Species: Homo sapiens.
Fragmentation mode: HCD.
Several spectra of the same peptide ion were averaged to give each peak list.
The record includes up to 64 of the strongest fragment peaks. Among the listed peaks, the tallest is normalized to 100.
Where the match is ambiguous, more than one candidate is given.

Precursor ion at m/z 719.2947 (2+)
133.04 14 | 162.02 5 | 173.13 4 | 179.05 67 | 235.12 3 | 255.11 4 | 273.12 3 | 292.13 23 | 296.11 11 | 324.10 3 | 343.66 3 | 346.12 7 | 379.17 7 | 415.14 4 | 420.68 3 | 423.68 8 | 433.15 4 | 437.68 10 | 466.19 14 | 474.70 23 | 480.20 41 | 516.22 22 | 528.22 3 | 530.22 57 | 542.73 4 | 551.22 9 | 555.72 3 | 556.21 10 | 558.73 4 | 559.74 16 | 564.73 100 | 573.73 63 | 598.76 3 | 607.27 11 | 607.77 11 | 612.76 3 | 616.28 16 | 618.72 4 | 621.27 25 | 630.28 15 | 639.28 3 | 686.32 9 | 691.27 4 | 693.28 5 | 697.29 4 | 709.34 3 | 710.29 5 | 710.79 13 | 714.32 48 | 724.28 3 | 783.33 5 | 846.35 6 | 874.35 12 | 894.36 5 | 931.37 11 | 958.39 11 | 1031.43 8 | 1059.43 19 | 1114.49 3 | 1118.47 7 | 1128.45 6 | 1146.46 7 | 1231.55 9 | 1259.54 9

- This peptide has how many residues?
  11 residues.

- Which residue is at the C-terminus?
  Cysteine (C).

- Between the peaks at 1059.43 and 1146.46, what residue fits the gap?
  A gap of 87.03 fits serine (S), residue mass 87.03.

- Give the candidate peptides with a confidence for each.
  C[Carbamidomethyl]YRPHC[Carbamidomethyl]GQSLC[Carbamidomethyl] (firm, 99%)

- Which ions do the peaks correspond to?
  [(564.73, "b9-H2O++"), (179.05, "y1"), (573.73, "b9++"), (530.22, "b8++"), (714.32, "b5"), (480.20, "b3"), (621.27, "b10-H2O++"), (292.13, "y2"), (1059.43, "b8"), (630.28, "b10++"), (133.04, "a1"), (466.19, "b7++"), (710.79, "precursor-NH3++"), (874.35, "b6"), (931.37, "b7"), (958.39, "y8"), (296.11, "a2"), (437.68, "b6++"), (1231.55, "a10"), (686.32, "a5"), (1259.54, "b10"), (1031.43, "a8"), (1118.47, "a9"), (346.12, "internal-C[Carbamidomethyl]GQ"), (1146.46, "b9"), (379.17, "y3"), (1128.45, "b9-H2O"), (846.35, "a6"), (710.29, "precursor-H2O++"), (433.15, "internal-C[Carbamidomethyl]GQS"), (697.29, "b5-NH3"), (255.11, "internal-GQS-H2O"), (1114.49, "y9"), (324.10, "b2"), (724.28, "y6"), (273.12, "internal-GQS"), (235.12, "internal-PH"), (639.28, "y10++")]

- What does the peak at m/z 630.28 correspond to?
  m/z: 630.28 | Ion: b10++ | Description: the first 10 residues (CYRPHCGQSL), charge 2+

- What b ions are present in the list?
  b2, b3, b5, b6, b7, b8, b9 and b10.

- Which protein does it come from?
  Keratin-associated protein 4-4 (KRTAP4-4, Q9BYR3), residues 155 to 165.